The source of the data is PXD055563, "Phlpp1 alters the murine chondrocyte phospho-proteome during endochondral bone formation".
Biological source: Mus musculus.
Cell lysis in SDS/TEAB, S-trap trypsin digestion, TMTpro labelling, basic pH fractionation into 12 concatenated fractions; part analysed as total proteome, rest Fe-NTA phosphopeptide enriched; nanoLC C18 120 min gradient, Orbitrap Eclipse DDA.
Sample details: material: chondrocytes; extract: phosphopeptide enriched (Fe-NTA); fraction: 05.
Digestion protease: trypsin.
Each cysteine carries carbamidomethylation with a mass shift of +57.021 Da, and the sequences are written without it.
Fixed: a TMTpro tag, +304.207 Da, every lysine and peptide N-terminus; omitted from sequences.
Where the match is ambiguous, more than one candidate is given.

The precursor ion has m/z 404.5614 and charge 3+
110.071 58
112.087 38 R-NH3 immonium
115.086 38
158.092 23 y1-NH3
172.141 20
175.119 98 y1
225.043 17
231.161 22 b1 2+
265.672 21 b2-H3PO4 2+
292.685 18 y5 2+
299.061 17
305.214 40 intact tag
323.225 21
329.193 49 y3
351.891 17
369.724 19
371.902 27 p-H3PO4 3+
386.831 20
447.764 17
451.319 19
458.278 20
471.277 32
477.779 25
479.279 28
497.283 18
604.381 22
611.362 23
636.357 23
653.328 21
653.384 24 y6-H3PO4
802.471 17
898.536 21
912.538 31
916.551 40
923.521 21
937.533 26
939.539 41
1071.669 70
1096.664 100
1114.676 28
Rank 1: RS[Phospho]VRPGR
Assignment confidence: probable
Chemical formula: C41[13C]7H88N17[15N]2O15P
Calculated mass: 1210.6620 Da
Error: +0.3 ppm
Explained intensity: 29%
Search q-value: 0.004
Residues the ladder does not order: V3-R4, P5-G6